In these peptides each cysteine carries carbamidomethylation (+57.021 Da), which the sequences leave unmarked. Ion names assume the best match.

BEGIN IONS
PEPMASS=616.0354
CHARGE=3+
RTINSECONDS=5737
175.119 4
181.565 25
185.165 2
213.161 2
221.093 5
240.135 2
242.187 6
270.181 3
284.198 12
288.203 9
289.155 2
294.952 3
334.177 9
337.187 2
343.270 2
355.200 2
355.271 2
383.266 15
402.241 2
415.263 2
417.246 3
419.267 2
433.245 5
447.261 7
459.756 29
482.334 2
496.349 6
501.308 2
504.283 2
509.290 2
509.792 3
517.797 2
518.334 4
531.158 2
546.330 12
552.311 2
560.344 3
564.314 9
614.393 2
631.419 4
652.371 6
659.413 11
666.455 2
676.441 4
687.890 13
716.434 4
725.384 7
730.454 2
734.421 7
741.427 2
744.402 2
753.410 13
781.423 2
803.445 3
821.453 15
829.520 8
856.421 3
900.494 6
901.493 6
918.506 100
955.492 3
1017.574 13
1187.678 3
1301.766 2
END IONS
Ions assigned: 175.12 = y1, 288.20 = y2, 417.25 = y3, 564.31 = y4, 734.42 = y5, 821.45 = y6, 918.51 = y7, 459.76 = y7++, 1017.57 = y8, 509.29 = y8++, 1187.68 = y9, 221.09 = b2, 334.18 = b3, 447.26 = b4, 546.33 = b5, 659.41 = b6, 829.52 = b7, 415.26 = b7++, 803.45 = y6-H2O, 900.49 = y7-H2O, 419.27 = a4, 518.33 = a5, 631.42 = a6, 185.17 = internal-LV-CO, 213.16 = internal-LV, 242.19 = internal-K[Acetyl]V-CO, 270.18 = internal-K[Acetyl]V, 284.20 = internal-LK[Acetyl], 337.19 = internal-PSK[Acetyl]-H2O, 355.20 = internal-PSK[Acetyl], 383.27 = internal-VLK[Acetyl], 482.33 = internal-VLK[Acetyl]V, 496.35 = internal-LVLK[Acetyl], 509.79 = y8++ isotope, 901.49 = y7-H2O isotope
Proposed peptide: YGILVLK[Acetyl]VPSK[Acetyl]FELR
Probability: 90%
Modified residues: acetylation on K7 and acetylation on K11
Formula: C89H144N20O22
Precursor mass error: +4.3 ppm
Matched intensity: 73%
Cleavages seen: 13 of 14
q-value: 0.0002
Organism: Saccharomyces cerevisiae
Order not fixed by the main ion series: Y1-G2

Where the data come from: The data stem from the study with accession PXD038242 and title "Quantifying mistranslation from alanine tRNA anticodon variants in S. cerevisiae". The origin of the sample is Saccharomyces cerevisiae. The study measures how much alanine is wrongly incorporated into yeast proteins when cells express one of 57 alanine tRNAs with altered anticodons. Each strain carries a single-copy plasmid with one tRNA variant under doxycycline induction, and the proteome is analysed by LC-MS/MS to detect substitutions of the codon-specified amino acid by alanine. Sample conditions: material: cells; medium: medium lacking leucine and uracil. Proteolysis: trypsin. How were the spectra acquired? On Orbitrap Eclipse, using HCD.